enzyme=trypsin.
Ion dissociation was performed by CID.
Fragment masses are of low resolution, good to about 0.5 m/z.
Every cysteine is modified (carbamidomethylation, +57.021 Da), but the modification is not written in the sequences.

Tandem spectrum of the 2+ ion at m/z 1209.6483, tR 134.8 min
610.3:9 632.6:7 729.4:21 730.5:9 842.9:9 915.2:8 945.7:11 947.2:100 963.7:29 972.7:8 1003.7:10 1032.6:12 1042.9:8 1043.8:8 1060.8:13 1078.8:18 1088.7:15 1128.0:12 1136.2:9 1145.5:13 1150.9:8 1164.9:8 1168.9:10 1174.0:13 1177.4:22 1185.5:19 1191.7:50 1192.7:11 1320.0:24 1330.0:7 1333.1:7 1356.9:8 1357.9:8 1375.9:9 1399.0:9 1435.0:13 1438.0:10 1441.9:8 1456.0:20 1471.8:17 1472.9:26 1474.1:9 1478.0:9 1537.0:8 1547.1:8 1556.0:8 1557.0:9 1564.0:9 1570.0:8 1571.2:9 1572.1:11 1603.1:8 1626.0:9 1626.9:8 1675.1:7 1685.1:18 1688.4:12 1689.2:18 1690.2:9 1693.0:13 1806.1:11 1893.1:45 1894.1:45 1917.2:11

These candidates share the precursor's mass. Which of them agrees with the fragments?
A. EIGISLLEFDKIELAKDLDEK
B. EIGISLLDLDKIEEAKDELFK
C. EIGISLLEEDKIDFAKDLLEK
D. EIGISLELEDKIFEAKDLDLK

C
Matched b and y ions by option: 9 for A, 6 for B, 15 for C and 10 for D.

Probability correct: 90%
Assignments: 963.7 (y8); 1078.8 (y9); 1191.7 (y10); 1320.0 (y11); 1435.0 (y12); 1564.0 (y13); 1693.0 (y14); 1806.1 (y15); 1003.7 (y17²⁺); 1088.7 (y19²⁺); 1145.5 (y20²⁺); 1456.0 (b13); 1603.1 (b14); 1917.2 (b17); 945.7 (y8-H2O); 1675.1 (y14-H2O); 1438.0 (b13-H2O); 1192.7 (y10 iso1)